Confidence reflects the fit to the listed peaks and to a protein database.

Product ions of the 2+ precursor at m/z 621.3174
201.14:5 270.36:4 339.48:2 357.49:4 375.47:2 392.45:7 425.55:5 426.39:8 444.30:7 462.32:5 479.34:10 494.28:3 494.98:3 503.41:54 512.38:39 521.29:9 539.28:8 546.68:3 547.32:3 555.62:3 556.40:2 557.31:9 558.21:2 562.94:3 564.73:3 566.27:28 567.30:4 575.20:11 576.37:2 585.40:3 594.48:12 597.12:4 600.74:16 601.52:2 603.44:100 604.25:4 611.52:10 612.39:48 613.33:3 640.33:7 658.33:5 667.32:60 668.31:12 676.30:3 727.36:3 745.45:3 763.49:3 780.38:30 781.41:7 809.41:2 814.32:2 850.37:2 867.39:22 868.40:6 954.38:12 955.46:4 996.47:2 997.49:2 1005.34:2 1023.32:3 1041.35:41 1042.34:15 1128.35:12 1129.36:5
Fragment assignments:
  667.32 y7
  612.39 precursor-H2O++
  1041.35 y11
  512.38 y11-H2O++
  780.38 y8
  566.27 y6
  867.39 y9
  1042.34 y11 isotope
  954.38 y10
  668.31 y7 isotope
  1128.35 y12
  575.20 b6
  479.34 y5
  521.29 y11++
  557.31 b6-H2O
  781.41 y8 isotope
  444.30 b5-H2O
  868.40 y9 isotope
  658.33 b7-H2O
  201.14 b2
  1129.36 y12 isotope
  955.46 y10 isotope
  567.30 y6 isotope
  547.32 a6
  676.30 b7
  745.45 b8-H2O
  558.21 b6-H2O isotope
  576.37 b6 isotope
Peptide call: ISSSSLTSSSASK, firm, 99%
Calculated monoisotopic mass: 1240.6147 Da
Mass error: +4.5 ppm
Bonds covered: 8 of 12
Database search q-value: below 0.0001
Observed mass: 1240.620 Da

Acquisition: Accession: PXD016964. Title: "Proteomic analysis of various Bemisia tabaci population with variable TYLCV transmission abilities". Organism of origin: Bemisia tabaci. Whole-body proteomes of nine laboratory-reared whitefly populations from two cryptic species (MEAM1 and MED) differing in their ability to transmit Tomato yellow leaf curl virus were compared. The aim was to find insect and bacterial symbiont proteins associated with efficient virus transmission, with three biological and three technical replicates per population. The sample: material: whole adult insects; medium: cotton seedlings. The protease used was trypsin. The instrument in this experiment was LTQ Orbitrap Velos. Fragment masses are of low resolution, good to about 0.5 m/z.